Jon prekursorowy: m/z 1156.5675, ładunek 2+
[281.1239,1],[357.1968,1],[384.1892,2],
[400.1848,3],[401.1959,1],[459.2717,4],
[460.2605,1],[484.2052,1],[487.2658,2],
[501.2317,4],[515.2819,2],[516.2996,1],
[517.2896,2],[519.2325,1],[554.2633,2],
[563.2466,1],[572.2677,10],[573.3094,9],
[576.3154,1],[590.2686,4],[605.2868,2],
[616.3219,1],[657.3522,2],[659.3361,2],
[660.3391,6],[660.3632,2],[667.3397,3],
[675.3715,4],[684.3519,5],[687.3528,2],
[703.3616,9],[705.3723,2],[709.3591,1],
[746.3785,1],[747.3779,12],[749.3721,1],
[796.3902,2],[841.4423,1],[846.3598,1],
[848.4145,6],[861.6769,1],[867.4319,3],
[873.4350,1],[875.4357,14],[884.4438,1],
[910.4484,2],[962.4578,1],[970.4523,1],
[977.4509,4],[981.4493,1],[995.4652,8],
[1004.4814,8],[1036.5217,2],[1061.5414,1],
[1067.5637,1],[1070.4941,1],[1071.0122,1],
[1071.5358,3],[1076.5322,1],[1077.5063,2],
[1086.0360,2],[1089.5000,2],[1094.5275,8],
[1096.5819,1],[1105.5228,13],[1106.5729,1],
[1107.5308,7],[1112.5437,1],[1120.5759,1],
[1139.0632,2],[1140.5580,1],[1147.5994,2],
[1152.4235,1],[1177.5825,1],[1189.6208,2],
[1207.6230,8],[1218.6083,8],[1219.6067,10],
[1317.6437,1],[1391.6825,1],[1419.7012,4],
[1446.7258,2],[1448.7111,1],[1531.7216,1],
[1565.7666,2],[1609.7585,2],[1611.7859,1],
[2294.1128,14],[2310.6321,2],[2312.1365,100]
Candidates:
1. TAASSTALYEVLTEQSSGGGNIR (99%)
PTMs: none
Monoisotopic mass: 2311.1292 Da
Mass error: -3.8 ppm
Bonds covered: 13 of 22
Species: Flavobacterium johnsoniae
Annotated peaks: 459.27 y4 | 573.31 y6 | 660.34 y7 | 747.38 y8 | 875.44 y9 | 1004.48 y10 | 1105.52 y11 | 1218.61 y12 | 659.34 y13^2 | 1446.73 y14 | 1609.76 y15 | 519.23 b6 | 590.27 b7 | 703.36 b8 | 995.47 b10 | 1094.53 b11 | 1207.62 b12 | 1565.77 b15 | 796.39 y15-H2O^2 | 1061.54 y21-H2O^2 | 400.18 b5-H2O | 501.23 b6-H2O | 572.27 b7-H2O | 848.41 b9-H2O | 977.45 b10-H2O | 1076.53 b11-H2O | 1189.62 b12-H2O | 1419.70 b14-H2O | 2312.14 parent | 1219.61 y12 M+1

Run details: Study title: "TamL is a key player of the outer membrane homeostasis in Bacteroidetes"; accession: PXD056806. The sample analysed here came from Flavobacterium johnsoniae. The sample: medium: CYE medium. Peptides were generated by digestion with trypsin. The experiment used timsTOF Pro as its mass spectrometer.